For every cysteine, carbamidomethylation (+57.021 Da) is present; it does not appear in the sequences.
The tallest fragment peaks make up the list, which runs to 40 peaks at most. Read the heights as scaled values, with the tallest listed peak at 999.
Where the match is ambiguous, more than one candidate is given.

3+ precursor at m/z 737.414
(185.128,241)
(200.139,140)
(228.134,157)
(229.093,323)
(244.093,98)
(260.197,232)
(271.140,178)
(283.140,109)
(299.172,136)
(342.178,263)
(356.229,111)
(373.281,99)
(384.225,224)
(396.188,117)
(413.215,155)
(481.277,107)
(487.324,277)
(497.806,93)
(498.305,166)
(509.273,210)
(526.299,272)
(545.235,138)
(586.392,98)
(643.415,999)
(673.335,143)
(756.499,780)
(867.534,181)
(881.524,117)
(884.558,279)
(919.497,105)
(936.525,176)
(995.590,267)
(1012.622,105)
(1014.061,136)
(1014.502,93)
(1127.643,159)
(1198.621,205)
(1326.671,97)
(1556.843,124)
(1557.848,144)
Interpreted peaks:
260.197	y2 +IK
373.281	y3 +I
487.324	y4 +N
586.392	y5 +V
643.415	y6 +G
756.499	y7 +L
884.558	y8 +Q
1012.622	y9 +Q
1127.643	y10 +D
1556.843	y14
185.128	b2 +AL
299.172	b3 +N
413.215	b4 +N
526.299	b5 +L
936.525	b9
1198.621	b11 +FD
1326.671	b12 +Q
867.534	y8-NH3
995.590	y9-NH3
396.188	b4-NH3
509.273	b5-NH3
498.305	a5
200.139	int(LN-CO)
228.134	int(LN)
229.093	int(NN)
244.093	int(DQ)
271.140	int(GVN)
283.140	int(PAN)
342.178	int(LNN)
356.229	int(NLK)
384.225	int(LGVN)
545.235	int(PANFD)
1557.848	y14 13C
Best candidate: ALNNLKPANFDQQLGVNIIK
Reliability: confident, 99%
Theoretical neutral mass: 2209.2219 Da
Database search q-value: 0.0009
From protein: Mitochondrial heat shock protein 60-like protein (CTHT_0006080, G0RYB3)
Residues the ladder does not order: A1-L2, P7-N9, I19-K20

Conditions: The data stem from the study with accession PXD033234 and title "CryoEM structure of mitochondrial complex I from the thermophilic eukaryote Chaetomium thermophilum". The sample was taken from Thermochaetoides thermophila. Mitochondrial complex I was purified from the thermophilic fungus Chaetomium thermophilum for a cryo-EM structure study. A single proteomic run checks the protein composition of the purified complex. Conditions of this sample: material: purified mitochondrial complex I. The protease used was trypsin. Note that the data were acquired on Orbitrap Fusion Lumos with HCD fragmentation.